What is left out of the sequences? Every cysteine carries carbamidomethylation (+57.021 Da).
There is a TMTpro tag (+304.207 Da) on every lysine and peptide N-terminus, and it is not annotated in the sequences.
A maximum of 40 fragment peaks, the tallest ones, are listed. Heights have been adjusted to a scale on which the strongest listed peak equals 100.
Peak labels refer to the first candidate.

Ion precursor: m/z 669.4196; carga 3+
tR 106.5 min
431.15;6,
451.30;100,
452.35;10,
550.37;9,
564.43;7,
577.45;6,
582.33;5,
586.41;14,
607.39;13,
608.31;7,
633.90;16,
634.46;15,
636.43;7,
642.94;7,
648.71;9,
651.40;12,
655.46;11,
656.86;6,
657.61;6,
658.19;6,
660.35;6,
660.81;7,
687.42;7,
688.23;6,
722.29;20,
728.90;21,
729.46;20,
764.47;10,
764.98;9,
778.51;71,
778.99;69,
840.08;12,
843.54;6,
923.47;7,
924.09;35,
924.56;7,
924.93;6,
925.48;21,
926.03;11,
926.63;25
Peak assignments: y1 = 451.30 | b13^2 = 778.51 | b12^2 = 728.90 | y4 = 722.29 | b10-H2O^2 = 633.90 | b9^2 = 586.41 | y3 = 607.39 | y10-H2O^2 = 651.40 | y1 M+1 = 452.35 | y2 = 550.37 | b10^2 = 642.94 | b4 = 687.42 | b6 = 843.54 | y10^2 = 660.35 | b9-H2O^2 = 577.45 | y8^2 = 582.33
Peptide candidates:
1. LGLVGVNLTLDGVK (fairly high, 90%)
Calculated monoisotopic mass: 2005.2433 Da | Precursor error: -3.1 ppm | Explained intensity: 50% | Bonds covered: 7 of 13 | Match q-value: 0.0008 | Measured neutral mass: 2005.237 Da

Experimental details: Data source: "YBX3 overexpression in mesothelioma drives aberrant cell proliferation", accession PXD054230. Sample organism: Homo sapiens. Sample conditions: material: cultured cells; mixed conditions: mesothelioma patient-derived cell lines 7T, 8T, 13T and healthy primary control cells. Digestion enzyme: trypsin. The peptide ions were fragmented by CID; the mass spectrometer was Orbitrap Fusion Lumos. Fragments were measured at unit resolution, so match them within 0.5 m/z.